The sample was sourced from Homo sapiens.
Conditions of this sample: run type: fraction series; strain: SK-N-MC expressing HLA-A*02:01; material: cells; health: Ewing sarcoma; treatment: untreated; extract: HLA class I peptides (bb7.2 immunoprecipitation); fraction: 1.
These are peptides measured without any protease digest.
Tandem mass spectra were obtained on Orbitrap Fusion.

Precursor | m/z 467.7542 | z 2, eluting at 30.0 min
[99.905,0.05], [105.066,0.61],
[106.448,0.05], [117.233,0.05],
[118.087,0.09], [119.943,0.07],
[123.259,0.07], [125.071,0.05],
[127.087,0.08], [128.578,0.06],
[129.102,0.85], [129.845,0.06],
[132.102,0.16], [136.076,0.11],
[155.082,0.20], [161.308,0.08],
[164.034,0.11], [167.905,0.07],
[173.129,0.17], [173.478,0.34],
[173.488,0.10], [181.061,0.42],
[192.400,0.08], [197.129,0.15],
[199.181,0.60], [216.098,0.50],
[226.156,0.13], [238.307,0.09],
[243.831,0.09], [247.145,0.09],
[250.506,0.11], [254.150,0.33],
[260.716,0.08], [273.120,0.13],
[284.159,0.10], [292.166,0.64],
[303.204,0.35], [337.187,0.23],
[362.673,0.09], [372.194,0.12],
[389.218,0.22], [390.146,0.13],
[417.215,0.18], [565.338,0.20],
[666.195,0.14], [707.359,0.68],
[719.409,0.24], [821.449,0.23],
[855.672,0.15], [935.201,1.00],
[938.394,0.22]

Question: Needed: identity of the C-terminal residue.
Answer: Valine, written V.

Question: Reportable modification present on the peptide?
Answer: Modifications to report: none.

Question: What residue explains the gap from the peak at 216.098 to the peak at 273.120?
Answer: The gap is 57.022, which matches glycine (G), residue mass 57.021.

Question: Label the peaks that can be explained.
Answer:
ion	m/z
y1	118.087
y3	303.204
y5	565.338
y7	719.409
b2	216.098
b3	273.120
b7-NH3^2	372.194
Y immonium	136.076

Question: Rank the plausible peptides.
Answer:
* SQGPVYKGV 85%
* SQGPTFGIK 10%
The evidence is split between these peptides.

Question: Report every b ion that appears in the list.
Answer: b2 and b3.

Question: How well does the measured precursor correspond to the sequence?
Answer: m/z calculated: 467.7533. Resulting error: +2.0 ppm.

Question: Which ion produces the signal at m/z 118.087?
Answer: The peak at m/z 118.087 is assigned to y1, which represents the last residue (V), charge 1+.

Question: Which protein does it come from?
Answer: Calcium-regulated heat-stable protein 1 (CARHSP1, Q9Y2V2), residues 58 to 66.